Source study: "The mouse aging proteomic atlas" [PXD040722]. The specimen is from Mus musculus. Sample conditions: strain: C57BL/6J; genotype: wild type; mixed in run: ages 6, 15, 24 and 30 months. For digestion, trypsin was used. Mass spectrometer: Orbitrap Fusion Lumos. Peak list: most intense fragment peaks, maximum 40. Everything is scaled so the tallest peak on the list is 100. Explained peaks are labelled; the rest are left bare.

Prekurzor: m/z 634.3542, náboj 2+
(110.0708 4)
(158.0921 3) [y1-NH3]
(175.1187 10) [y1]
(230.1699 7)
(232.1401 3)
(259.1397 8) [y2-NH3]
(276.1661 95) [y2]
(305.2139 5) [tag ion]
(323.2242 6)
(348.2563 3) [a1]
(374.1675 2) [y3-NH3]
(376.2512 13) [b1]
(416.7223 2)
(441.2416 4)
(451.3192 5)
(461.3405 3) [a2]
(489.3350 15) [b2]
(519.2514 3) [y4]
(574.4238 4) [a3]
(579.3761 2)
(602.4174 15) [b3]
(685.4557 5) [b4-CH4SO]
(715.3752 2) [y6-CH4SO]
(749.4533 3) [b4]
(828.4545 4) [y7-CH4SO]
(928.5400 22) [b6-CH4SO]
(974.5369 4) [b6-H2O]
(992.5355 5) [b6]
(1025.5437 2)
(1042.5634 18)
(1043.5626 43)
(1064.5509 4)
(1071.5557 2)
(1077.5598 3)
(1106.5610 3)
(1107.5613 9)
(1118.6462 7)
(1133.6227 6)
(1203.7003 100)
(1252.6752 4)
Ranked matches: {"(+304.21)-ALLM(+15.99)QDTR": 0.99}
Mods: a TMTpro tag on the N-terminus and oxidation on M4
Precursor mass error: +0.9 ppm
Intensity explained: 49%
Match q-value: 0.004
Taxon: Mus musculus
Measured neutral mass: 1266.694 Da
Residues the ladder does not order: Q5-D6